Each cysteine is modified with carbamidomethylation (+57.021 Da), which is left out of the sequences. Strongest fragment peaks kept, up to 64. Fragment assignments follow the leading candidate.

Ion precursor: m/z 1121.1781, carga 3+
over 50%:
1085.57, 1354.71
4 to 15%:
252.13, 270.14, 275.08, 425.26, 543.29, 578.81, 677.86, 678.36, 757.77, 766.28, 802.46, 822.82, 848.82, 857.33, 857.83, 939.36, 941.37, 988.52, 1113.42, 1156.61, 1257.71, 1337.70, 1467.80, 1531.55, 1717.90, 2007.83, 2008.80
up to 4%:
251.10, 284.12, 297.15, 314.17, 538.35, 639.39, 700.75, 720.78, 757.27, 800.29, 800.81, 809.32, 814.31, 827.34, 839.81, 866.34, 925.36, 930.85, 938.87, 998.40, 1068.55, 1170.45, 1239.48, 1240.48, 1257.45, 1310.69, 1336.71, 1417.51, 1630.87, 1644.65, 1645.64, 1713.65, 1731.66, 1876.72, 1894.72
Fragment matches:
- 425.26: y3
- 538.35: y4
- 639.39: y5
- 802.46: y6
- 988.52: y8
- 1085.57: y9
- 543.29: y9^2
- 1156.61: y10
- 578.81: y10^2
- 1354.71: y12
- 677.86: y12^2
- 1467.80: y13
- 1630.87: y14
- 1717.90: y15
- 314.17: b3
- 827.34: b7
- 941.37: b8
- 998.40: b9
- 1113.42: b10
- 1170.45: b11
- 1417.51: b13
- 1531.55: b14
- 766.28: b14^2
- 1644.65: b15
- 822.82: b15^2
- 1731.66: b16
- 866.34: b16^2
- 1894.72: b17
- 2007.83: b18
- 1068.55: y9-17
- 1336.71: y12-18
- 1337.70: y12-17
- 809.32: b7-18
- 1239.48: b12-18
- 700.75: b13-17^2
- 757.27: b14-18^2
- 757.77: b14-17^2
- 814.31: b15-17^2
- 1713.65: b16-18
- 857.33: b16-18^2
- 857.83: b16-17^2
- 1876.72: b17-18
- 938.87: b17-18^2
- 939.36: b17-17^2
- 251.10: internal-SY
- 252.13: internal-PTA-18
- 270.14: internal-PTA
- 275.08: internal-CN
- 284.12: internal-PGE
- 678.36: y12^2 13C
- 1240.48: b12-18 13C
ID: AEITCHDNGDGSCNISYLPTAPGEYTIHIR (confidence 99%)
Modified residues: only the fixed ones; Calculated monoisotopic mass: 3360.5139 Da; Error: -0.4 ppm; Matched intensity: 90%; Backbone bonds with an ion: 19 of 29; Source protein: Calponin-homology (CH) domain-containing protein (NEMVEDRAFT_v1g239614, A7RNL3); Residues: 3030-3059; Order taken from the database: A1-I3, T4-D7, S12-C13, P19-T20, G23-E24, H28-R30

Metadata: The sample under study is from Nematostella vectensis. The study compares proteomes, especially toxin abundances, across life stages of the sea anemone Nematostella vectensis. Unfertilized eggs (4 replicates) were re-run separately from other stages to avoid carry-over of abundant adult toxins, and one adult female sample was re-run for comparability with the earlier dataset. Digestion: trypsin. Instrument used: Q Exactive. Fragmentation used: HCD.